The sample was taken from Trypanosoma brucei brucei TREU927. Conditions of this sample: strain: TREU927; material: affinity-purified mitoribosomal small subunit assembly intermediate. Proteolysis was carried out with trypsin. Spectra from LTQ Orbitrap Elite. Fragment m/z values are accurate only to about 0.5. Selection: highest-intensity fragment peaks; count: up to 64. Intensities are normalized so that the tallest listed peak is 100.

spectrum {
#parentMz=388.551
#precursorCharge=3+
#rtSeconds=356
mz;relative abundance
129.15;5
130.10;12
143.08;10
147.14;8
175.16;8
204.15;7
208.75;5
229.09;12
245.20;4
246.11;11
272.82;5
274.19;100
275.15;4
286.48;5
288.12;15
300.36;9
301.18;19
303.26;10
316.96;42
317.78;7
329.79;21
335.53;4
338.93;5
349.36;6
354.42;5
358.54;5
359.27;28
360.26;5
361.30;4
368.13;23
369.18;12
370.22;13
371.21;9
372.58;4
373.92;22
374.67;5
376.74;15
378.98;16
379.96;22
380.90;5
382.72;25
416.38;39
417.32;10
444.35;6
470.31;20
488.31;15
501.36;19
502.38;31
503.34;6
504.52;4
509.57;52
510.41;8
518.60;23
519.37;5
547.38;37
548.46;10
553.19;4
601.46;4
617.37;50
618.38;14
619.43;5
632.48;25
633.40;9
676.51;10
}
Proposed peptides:
- RMVTEMIRK	0.99
Mods: none
Explained intensity: 51%
Cleavages seen: 6 of 8
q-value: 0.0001
Order taken from the database: R1-M2, V3-T4
Labelled peaks: 130.10 -> y1-NH3 | 147.14 -> y1 | 208.75 -> y3 2+ | 274.19 -> y4 2+ | 288.12 -> b2 | 300.36 -> b5-H2O 2+ | 303.26 -> y2 | 338.93 -> y5 2+ | 359.27 -> a3 | 370.22 -> b3-NH3 | 382.72 -> precursor-H2O 3+ | 416.38 -> y3 | 417.32 -> y3 isotope | 470.31 -> b4-H2O | 488.31 -> b4 | 509.57 -> b8 2+ | 547.38 -> y4 | 548.46 -> y4 isotope | 617.37 -> b5 | 618.38 -> b5 isotope | 676.51 -> y5